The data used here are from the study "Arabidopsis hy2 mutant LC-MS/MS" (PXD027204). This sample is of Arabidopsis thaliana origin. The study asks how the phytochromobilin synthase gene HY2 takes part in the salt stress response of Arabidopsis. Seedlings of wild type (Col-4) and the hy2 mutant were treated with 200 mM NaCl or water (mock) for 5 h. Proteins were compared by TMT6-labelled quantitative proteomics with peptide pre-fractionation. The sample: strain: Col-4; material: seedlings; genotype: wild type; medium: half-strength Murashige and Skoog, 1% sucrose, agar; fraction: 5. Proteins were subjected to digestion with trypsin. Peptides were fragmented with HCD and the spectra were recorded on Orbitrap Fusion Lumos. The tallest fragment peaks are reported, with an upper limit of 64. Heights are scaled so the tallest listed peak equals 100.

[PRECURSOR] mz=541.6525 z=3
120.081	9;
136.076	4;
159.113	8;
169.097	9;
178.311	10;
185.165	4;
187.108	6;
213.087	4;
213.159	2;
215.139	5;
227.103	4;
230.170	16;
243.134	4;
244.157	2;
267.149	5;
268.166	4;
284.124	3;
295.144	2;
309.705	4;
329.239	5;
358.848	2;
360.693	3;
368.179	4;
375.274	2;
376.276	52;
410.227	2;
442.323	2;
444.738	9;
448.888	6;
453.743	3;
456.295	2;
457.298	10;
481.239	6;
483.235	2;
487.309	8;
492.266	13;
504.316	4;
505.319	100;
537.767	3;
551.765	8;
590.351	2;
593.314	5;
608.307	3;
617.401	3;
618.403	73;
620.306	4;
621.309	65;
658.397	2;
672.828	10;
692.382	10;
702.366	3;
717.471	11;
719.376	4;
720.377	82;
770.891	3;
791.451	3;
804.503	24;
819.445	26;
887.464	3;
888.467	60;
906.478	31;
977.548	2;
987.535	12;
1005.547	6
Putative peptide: (tmt)-FDEVVSVIEK(tmt) (confidence 99%)
PTMs: a TMT 6/10/11-plex tag on the N-terminus and a TMT 6/10/11-plex tag on K10
Error: +1.5 ppm
Residues the ladder does not order: F1-D2
What each peak is: imm F = 120.081; VS-CO internal = 159.113; VS-H2O internal = 169.097; VI-CO internal = 185.165; VS internal = 187.108; VI internal = 213.159; IE-CO internal = 215.139; tag ion = 230.170; IE internal = 243.134; y(2)-H2O 2+ = 244.157; y(3) 2+ = 309.705; y(1) = 376.276; y(2)-H2O = 487.309; b(2) = 492.266; y(2) = 505.319; a(3) = 593.314; y(3) = 618.403; b(3) = 621.309; a(4) = 692.382; b(4)-H2O = 702.366; y(4) = 717.471; b(4) = 720.377; a(5) = 791.451; y(5) = 804.503; b(5) = 819.445; b(6)-H2O = 888.467; b(6) = 906.478; a(7) = 977.548; b(7)-H2O = 987.535; b(7) = 1005.547